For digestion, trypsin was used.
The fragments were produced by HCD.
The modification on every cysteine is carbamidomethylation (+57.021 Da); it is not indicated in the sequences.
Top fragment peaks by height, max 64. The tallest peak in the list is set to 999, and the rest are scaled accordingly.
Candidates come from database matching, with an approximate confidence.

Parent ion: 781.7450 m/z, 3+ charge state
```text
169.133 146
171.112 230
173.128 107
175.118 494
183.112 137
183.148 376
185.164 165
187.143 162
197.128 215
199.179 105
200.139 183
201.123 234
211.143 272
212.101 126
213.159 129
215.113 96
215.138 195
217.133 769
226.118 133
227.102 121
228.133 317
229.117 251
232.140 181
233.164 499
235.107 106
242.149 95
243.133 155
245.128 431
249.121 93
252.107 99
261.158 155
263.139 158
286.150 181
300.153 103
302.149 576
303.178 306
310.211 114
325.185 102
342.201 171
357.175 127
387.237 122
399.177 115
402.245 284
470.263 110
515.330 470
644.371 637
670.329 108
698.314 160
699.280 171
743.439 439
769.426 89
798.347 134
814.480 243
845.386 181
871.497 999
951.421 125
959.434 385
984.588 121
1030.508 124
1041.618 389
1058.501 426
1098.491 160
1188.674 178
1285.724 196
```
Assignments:
175.118,y1
232.140,y2
303.178,y3
402.245,y4
515.330,y5
644.371,y6
743.439,y7
814.480,y8
871.497,y9
984.588,y10
1188.674,y12
1285.724,y13
261.158,b2
845.386,b7
959.434,b8
1058.501,b9
215.113,y2-NH3
286.150,y3-NH3
233.164,a2
1030.508,a9
169.133,int(VP-CO)
171.112,int(GL)
185.164,int(LV-CO)
197.128,int(VP)
201.123,int(ID-CO)
213.159,int(LV)
215.138,int(EL-CO)
217.133,int(PF-CO)
228.133,int(GLG)
229.117,int(ID)
242.149,int(LGA)
243.133,int(EL)
245.128,int(PF)
252.107,int(NH)
300.153,int(IDA)
302.149,int(PFG)
342.201,int(VEL)
357.175,int(GAVE)
399.177,int(NHF)
Candidate: FIDANHFNVPFGLGAVELVAGR (prob. 99%)
Modifications: none | Chemical formula: C109H163N29O29 | Share of listed intensity explained: 74% | Bonds covered: 15 of 21 | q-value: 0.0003 | Stretches of unproven order: F1-I2, D3-F7, F11-G12